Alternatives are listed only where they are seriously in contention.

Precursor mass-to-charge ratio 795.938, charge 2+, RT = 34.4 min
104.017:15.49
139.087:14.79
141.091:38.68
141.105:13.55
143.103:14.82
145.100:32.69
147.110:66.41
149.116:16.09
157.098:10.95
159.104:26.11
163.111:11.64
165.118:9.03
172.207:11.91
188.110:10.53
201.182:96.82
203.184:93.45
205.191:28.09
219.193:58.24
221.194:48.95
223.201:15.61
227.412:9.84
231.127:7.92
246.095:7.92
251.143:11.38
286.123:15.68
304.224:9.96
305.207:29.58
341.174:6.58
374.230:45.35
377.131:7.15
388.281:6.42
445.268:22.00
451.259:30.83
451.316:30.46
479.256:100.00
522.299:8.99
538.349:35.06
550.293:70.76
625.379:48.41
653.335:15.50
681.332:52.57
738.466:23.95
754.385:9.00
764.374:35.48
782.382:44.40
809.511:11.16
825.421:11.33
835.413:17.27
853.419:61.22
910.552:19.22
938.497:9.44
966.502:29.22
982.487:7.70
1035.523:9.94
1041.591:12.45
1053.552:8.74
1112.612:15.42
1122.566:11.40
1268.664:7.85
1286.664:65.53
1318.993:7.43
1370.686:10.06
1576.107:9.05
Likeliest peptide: (+304.21)-C(+71.04)AMTALSSK(+304.21)
Certainty: fairly high, 90%
Modifications: an iTRAQ 8-plex tag on the N-terminus, propionamide on C1 and an iTRAQ 8-plex tag on K9 | Calculated mass: 1589.8731 Da | Matched intensity: 43% | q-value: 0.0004 | From protein: T-complex protein 1 subunit eta (CCT7, A0A8C2XYB5) | Position in protein: 226-234 | Precursor neutral mass: 1589.861 Da | Residues whose order the peaks leave open: none
Matched peaks: a1 = 451.259 | y1 = 451.316 | b1 = 479.256 | a2 = 522.299 | y2 = 538.349 | b2 = 550.293 | y3 = 625.379 | a3 = 653.335 | b3 = 681.332 | y4 = 738.466 | a4 = 754.385 | b4-H2O = 764.374 | b4 = 782.382 | y5 = 809.511 | a5 = 825.421 | b5-H2O = 835.413 | b5 = 853.419 | y6 = 910.552 | b6 = 966.502 | b7-H2O = 1035.523 | y7 = 1041.591 | b7 = 1053.552 | y8 = 1112.612 | b8-H2O = 1122.566

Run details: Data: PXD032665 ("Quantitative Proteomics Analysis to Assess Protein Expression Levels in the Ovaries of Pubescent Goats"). The specimen is from Capra hircus. Recorded for this sample: strain: Anhui white goat; material: ovary; itraq mix: prepubertal and pubertal ovaries. For digestion, trypsin was used. Spectra from Q Exactive HF.